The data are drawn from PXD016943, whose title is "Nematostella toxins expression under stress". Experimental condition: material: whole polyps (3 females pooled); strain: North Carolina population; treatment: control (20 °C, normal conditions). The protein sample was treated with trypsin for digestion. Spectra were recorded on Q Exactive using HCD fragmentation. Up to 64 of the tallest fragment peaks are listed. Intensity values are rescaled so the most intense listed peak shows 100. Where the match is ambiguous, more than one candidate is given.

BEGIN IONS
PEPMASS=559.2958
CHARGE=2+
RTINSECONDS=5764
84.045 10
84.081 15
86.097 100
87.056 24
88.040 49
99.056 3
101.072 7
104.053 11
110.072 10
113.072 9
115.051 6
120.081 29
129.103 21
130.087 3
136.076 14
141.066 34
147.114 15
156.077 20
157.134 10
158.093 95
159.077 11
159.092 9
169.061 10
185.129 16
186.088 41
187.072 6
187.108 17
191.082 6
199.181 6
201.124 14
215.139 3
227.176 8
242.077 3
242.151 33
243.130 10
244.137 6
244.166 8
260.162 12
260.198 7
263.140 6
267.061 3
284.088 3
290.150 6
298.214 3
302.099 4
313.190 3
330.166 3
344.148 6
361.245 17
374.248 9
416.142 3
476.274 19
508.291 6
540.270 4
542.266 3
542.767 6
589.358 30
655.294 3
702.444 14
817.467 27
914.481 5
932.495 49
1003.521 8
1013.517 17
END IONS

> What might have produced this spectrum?
NADDLLDTLK
Posterior probability: 99%

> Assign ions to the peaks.
- imm. K-NH3, 84.08
- imm. L/I, 86.10
- a1, 87.06
- imm. D, 88.04
- y1-H2O, 129.10
- y1-NH3, 130.09
- y1, 147.11
- a2, 158.09
- AD-CO internal, 159.08
- b2-NH3, 169.06
- b2, 186.09
- AD internal, 187.07
- LL-CO internal, 199.18
- TL internal, 215.14
- LL internal, 227.18
- y2, 260.20
- b3-NH3, 284.09
- ADD internal, 302.10
- LDT internal, 330.17
- DDL internal, 344.15
- y3, 361.25
- b4, 416.14
- y4, 476.27
- y5, 589.36
- y6, 702.44
- y7, 817.47
- y8-H2O, 914.48
- y8, 932.50

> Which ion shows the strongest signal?
At m/z 86.097 the ion is imm. L/I, which denotes the immonium ion of leucine or isoleucine.